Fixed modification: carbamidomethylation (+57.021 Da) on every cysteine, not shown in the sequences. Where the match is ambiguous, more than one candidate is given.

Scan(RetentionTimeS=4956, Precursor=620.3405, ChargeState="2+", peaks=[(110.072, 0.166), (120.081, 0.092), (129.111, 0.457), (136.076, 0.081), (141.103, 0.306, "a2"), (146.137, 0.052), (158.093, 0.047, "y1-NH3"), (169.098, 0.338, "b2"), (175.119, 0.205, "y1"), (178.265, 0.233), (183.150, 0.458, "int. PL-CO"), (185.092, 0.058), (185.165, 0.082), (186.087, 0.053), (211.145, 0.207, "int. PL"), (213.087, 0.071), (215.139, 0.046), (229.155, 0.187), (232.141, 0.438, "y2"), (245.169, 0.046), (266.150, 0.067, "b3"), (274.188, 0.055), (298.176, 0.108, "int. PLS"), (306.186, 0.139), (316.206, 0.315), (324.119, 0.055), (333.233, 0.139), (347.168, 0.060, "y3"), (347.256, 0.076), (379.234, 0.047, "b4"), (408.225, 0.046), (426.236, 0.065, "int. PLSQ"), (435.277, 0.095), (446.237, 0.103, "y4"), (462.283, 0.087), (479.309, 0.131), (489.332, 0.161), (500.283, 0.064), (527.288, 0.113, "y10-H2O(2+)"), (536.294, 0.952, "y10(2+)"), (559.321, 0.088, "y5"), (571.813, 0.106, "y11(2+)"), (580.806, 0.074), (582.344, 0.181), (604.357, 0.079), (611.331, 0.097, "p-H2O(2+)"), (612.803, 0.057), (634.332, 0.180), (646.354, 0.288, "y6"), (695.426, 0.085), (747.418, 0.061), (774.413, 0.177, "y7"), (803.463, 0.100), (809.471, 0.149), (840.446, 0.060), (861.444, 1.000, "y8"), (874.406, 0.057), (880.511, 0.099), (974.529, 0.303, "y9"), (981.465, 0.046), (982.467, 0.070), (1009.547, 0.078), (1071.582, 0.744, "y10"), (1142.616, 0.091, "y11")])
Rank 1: PAPLSQSIVDGR
How sure: 0.99
Precursor mass error: +3.7 ppm; Residues the ladder does not order: none

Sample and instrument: Taxonomy: Rhizobium etli CFN 42. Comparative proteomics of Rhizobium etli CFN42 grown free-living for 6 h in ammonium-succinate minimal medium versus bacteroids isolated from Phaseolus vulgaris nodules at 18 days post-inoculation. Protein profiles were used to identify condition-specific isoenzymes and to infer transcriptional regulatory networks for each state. Protein digestion was performed with trypsin. Mass spectrometer: LTQ. Fragmentation method: HCD.